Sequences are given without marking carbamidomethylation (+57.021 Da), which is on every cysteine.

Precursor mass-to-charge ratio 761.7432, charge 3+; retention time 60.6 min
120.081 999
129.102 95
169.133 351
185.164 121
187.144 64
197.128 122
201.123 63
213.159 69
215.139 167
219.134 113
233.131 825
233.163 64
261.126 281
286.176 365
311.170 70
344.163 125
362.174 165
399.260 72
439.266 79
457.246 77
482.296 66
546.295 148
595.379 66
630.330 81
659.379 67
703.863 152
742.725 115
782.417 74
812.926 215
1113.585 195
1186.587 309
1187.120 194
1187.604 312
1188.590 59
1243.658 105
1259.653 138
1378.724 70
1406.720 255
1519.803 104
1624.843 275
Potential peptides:
* M[+15.9949]ITLAIPVNKPGRFESFFLS: 0.90
Modifications: oxidation on M1
Chemical formula: C107H167N25O28S
Monoisotopic mass: 2282.2133 Da
Intensity explained: 65%
Observed mass: 2282.208 Da
Order taken from the database: M1-I2, L4-A5, P7-K10, P11-F18, L19-S20
Explained peaks:
120.081	imm. F
187.144	IT-CO internal
197.128	b2-CH4SO
201.123	y2-H2O
215.139	IT internal
219.134	y2
233.131	a2
261.126	b2
286.176	TLA internal
311.170	PVN internal
344.163	b3-H2O
362.174	b3
399.260	ITLA internal
439.266	PVNK internal
457.246	b4-H2O
482.296	b5-CH4SO
546.295	b5
595.379	b6-CH4SO
659.379	b6
812.926	y14 2+
1186.587	y10
1624.843	y14

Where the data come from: Conditions of this sample: organism: Glycine max; material: soybean protein isolate; extract: alkaline extraction, acid precipitation, soluble at pH 7.2, ultrafiltration 3 kDa. Protease: trypsin. How were the spectra acquired? On Orbitrap Exploris 480, using HCD.